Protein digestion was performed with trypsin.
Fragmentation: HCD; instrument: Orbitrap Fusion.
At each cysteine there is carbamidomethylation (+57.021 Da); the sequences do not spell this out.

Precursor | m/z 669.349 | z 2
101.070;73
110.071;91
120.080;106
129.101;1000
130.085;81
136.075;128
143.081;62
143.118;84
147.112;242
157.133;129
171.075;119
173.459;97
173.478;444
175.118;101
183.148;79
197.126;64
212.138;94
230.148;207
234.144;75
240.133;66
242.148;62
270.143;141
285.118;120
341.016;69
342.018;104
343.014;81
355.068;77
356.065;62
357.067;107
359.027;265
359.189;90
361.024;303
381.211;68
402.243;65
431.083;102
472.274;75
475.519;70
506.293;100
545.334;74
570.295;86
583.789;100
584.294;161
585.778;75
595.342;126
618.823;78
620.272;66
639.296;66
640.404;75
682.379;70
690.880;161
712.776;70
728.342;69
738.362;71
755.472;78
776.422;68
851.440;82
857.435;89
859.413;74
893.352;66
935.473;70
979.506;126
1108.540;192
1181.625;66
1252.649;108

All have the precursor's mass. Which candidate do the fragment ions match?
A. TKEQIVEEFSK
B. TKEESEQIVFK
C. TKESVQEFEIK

The answer is TKEQIVEEFSK, option A.

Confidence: confident, 99%
Matched peaks:
m/z 101.070: Q immonium
m/z 120.080: F immonium
m/z 129.101: y1-H2O
m/z 130.085: y1-NH3
m/z 147.112: y1
m/z 212.138: b2-H2O
m/z 230.148: b2
m/z 234.144: y2
m/z 359.189: b3
m/z 381.211: y3
m/z 618.823: y10 2+
m/z 639.296: y5
m/z 682.379: b6-NH3
m/z 738.362: y6
m/z 851.440: y7
m/z 979.506: y8
m/z 1108.540: y9